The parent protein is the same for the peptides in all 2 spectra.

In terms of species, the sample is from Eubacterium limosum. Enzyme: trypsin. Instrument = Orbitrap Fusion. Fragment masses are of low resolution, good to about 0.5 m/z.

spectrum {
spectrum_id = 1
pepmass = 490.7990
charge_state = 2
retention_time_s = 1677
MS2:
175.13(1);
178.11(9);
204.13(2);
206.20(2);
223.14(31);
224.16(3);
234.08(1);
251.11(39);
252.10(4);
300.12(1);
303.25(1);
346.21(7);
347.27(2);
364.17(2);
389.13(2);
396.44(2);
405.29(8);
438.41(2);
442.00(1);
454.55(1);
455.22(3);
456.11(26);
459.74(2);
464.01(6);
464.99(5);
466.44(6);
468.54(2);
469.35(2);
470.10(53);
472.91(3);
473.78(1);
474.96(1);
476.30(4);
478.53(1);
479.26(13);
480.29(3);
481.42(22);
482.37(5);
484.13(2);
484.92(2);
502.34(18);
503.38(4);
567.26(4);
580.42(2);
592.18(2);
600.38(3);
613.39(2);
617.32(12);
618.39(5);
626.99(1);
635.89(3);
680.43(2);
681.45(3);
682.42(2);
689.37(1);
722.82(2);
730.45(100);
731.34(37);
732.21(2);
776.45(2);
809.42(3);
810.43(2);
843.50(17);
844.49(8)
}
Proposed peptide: HILDITLR [99%]
Peak assignments: y(6) = 730.45 | b(2) = 251.11 | y(6) isotope = 731.34 | a(2) = 223.14 | y(4) = 502.34 | y(7) = 843.50 | b(4) = 479.26 | y(5) = 617.32 | y(7) isotope = 844.49 | b(3)-H2O = 346.21 | y(5) isotope = 618.39 | y(4) isotope = 503.38 | y(5)-NH3 = 600.38 | b(4) isotope = 480.29 | b(5) = 592.18 | y(3) = 389.13 | b(3) = 364.17 | y(1) = 175.13

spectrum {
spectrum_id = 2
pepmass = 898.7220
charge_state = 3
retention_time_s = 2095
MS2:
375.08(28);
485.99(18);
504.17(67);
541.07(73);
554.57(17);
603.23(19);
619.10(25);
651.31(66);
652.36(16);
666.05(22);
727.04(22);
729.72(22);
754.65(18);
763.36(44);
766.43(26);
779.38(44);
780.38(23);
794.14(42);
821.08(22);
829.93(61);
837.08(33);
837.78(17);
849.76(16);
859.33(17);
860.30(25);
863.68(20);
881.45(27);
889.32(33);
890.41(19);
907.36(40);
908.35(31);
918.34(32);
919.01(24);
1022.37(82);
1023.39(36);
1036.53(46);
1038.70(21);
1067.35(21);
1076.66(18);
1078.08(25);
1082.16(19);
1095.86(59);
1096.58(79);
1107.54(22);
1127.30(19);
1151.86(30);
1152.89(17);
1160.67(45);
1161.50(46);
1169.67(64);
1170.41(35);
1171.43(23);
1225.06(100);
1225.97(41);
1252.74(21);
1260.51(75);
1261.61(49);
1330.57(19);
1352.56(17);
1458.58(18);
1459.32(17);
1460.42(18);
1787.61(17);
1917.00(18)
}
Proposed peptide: ELLSC[+57.0215]QQYFC[+57.0215]EEAEQQFEEAR [99%]
Peak assignments: b(19)²⁺ = 1225.06 | b(8) or b(16)²⁺ = 1022.37 | b(20)²⁺ = 1260.51 | y(4) = 504.17 | y(5) = 651.31 | b(9) = 1169.67 | b(13)²⁺ = 829.93 | b(17)²⁺ = 1095.86 | y(8) = 1036.53 | b(18)²⁺ = 1160.67 | y(12)²⁺ = 763.36 | y(6) = 779.38 | b(12)²⁺ = 794.14 | y(7) = 907.36 | y(18)²⁺ = 1170.41 | y(13)²⁺ = 837.08 | y(14)²⁺ = 918.34 | y(3) = 375.08 | y(10)²⁺ = 619.10 | y(6) isotope = 780.38 | b(11)²⁺ = 729.72 | b(13)-H2O²⁺ = 821.08 | y(9) = 1107.54 | b(5) = 603.23 | b(11) = 1458.58 | b(7) = 859.33 | y(9)²⁺ = 554.57 | b(14) = 1787.61 | y(5) isotope = 652.36

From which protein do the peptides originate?
Polyphosphate kinase (ppk, A0ABT5UNV0).

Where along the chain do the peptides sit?
HILDITLR (647-654), ELLSCQQYFCEEAEQQFEEAR (677-697).

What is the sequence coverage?
Coverage 4% (29/708 residues).